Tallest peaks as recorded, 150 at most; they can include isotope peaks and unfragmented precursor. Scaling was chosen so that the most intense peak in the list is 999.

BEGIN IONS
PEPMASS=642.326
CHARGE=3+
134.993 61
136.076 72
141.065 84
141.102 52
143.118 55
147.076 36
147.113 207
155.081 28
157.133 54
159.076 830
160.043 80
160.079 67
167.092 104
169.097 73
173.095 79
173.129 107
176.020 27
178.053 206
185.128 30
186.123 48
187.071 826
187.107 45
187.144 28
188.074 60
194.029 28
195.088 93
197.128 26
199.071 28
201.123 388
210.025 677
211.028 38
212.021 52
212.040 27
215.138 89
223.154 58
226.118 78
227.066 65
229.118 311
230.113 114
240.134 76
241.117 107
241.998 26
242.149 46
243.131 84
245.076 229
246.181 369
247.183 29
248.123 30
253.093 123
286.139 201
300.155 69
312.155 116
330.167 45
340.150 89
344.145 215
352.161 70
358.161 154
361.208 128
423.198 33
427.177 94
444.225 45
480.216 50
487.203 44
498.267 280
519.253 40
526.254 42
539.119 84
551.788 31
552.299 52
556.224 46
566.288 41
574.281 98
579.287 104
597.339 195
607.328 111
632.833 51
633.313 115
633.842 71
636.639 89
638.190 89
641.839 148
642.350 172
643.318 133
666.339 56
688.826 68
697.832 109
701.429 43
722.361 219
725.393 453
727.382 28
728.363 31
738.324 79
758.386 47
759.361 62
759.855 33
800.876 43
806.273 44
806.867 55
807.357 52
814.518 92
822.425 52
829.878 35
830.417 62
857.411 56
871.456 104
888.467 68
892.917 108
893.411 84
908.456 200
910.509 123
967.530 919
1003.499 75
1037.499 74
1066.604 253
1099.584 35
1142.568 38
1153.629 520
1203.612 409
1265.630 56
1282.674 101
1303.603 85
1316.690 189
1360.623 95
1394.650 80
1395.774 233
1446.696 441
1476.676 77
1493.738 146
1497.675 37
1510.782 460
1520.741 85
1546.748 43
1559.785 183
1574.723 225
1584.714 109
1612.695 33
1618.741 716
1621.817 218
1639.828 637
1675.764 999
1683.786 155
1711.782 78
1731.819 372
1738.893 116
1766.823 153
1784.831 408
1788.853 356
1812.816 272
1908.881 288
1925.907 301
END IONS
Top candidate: DAVEDLESVGK[Carbamidomethyl]GAVHDVK
ID confidence: fair
Competing matches: n/a
Assigned peaks:
147.113 → y1
159.076 → a2
160.079 → a2 isotope
187.071 → b2
188.074 → b2 isotope
246.181 → y2
247.183 → y2 isotope
286.139 → b3
300.155 → int(AVE)
312.155 → int(LES-H2O)
330.167 → int(LES)
340.150 → int(EDL-H2O)
344.145 → int(VED)
352.161 → int(VHD)
358.161 → int(EDL)
361.208 → y3
423.198 → int(AVHD)
487.203 → int(EDLE)
498.267 → y4
597.339 → y5
632.833 → y12-H2O^2
725.393 → y7
910.509 → y8
967.530 → y9
1066.604 → y10
1153.629 → y11
1282.674 → y12
1510.782 → y14
1546.748 → b15-H2O
1621.817 → y15-H2O
1639.828 → y15
1738.893 → y16

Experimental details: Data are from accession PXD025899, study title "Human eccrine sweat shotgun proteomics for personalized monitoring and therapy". This sample is of Homo sapiens origin. Experimental condition: material: eccrine sweat; clinical group: healthy. The digestion used trypsin. MS used: Q Exactive Plus. Processing: isotope clusters collapsed and converted to charge 1; other peaks left as measured.